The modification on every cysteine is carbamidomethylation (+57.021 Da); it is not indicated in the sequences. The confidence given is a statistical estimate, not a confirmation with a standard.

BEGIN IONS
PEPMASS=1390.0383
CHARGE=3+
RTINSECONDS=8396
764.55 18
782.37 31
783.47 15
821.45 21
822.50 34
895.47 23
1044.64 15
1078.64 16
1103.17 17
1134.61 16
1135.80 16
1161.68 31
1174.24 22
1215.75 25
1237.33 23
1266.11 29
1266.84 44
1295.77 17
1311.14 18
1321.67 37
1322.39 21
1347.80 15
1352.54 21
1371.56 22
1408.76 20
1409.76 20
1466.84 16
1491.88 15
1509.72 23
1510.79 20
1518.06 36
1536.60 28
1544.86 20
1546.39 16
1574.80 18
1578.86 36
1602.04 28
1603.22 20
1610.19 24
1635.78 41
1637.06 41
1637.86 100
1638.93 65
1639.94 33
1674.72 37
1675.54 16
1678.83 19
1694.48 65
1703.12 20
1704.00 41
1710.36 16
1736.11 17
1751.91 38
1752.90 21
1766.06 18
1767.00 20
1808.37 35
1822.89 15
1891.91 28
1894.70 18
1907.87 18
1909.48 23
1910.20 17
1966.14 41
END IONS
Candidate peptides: no confident match
Neutral mass: 4167.093 Da

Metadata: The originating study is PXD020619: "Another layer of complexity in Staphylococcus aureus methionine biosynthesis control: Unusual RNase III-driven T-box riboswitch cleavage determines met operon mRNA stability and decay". In terms of species, the sample is from Staphylococcus aureus subsp. aureus str. Newman. Digestion enzyme: trypsin. Which fragmentation method? CID. Expect fragment mass errors of up to 0.5 m/z.